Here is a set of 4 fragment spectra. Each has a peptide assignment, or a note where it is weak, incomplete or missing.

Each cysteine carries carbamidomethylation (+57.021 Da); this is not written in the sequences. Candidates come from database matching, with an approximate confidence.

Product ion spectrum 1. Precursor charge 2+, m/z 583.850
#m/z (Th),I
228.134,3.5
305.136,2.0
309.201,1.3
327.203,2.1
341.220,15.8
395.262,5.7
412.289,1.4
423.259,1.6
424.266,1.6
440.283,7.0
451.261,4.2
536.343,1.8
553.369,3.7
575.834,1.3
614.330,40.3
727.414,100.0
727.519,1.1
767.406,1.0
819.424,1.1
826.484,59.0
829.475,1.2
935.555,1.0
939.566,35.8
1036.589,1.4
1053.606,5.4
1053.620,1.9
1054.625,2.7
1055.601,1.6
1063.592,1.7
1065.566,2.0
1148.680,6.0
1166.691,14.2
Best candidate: LNLVIYYLR, 99%
Observed mass: 1165.685 Da
Explained peaks:
451.261  y3
614.330  y4
727.414  y5
826.484  y6
939.566  y7
1053.606  y8
228.134  b2
341.220  b3
440.283  b4
553.369  b5
1036.589  y8-NH3
423.259  b4-NH3
536.343  b5-NH3
412.289  a4
1166.691  prec
327.203  int NLV

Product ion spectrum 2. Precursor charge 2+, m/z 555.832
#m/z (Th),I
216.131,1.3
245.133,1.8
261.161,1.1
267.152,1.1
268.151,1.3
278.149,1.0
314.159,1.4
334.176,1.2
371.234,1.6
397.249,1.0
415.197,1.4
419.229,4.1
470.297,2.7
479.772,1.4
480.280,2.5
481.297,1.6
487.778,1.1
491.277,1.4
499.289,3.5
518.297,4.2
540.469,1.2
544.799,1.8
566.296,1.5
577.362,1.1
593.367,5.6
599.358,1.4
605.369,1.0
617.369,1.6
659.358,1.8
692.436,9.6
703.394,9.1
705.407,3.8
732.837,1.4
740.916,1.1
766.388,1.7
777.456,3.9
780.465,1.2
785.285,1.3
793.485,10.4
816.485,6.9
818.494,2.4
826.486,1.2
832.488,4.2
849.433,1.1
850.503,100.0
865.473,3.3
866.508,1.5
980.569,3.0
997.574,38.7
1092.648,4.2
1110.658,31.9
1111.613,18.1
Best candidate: IFGTVLFVSK, 99%
Observed mass: 1109.649 Da
Explained peaks:
480.280  y4
593.367  y5
692.436  y6
793.485  y7
397.249  y7++
850.503  y8
997.574  y9
499.289  y9++
261.161  b2
419.229  b4
518.297  b5
216.131  y2-H2O
832.488  y8-H2O
1110.658  prec
334.176  int FVS

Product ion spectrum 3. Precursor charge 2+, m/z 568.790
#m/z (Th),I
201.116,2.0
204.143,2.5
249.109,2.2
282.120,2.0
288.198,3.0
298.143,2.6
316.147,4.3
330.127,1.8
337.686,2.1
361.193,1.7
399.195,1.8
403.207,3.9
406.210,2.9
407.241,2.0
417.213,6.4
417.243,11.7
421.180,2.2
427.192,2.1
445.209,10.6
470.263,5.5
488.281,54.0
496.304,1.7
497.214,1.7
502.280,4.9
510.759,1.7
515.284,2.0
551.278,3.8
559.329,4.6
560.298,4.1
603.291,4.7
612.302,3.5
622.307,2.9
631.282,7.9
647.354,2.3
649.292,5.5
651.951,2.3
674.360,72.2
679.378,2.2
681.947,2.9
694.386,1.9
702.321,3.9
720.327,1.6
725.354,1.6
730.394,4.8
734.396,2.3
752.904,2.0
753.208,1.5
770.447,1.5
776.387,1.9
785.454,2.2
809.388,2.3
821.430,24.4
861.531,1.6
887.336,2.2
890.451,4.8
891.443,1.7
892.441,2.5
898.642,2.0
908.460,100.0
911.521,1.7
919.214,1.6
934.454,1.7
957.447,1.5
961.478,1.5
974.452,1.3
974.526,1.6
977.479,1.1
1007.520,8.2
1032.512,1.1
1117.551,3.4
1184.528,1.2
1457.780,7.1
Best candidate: EVSFWAELR, 99%
Observed mass: 1135.565 Da
Explained peaks:
288.198  y2
417.243  y3
488.281  y4
674.360  y5
337.686  y5++
821.430  y6
908.460  y7
1007.520  y8
316.147  b3
649.292  b5
720.327  b6
470.263  y4-H2O
890.451  y7-H2O
891.443  y7-NH3
298.143  b3-H2O
445.209  b4-H2O
631.282  b5-H2O
702.321  b6-H2O

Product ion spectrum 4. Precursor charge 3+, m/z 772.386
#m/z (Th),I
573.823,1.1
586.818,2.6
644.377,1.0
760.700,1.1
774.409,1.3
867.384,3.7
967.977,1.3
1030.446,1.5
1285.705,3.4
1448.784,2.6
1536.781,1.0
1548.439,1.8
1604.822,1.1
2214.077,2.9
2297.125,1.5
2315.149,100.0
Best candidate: VEMLLHHQALLYSSGWSSEK, 60%
Observed mass: 2314.136 Da
Explained peaks:
867.384  y8
1030.446  y9
586.818  b10++
1285.705  b11
1448.784  b12
1604.822  b14-H2O
967.977  b17-H2O++
2315.149  prec

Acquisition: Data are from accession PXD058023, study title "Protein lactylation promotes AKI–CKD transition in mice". The origin of the sample is Mus musculus. Cleavage enzyme: trypsin. Source instrument: timsTOF Pro. Fragments with a clear isotope pattern were recalculated as singly charged ions.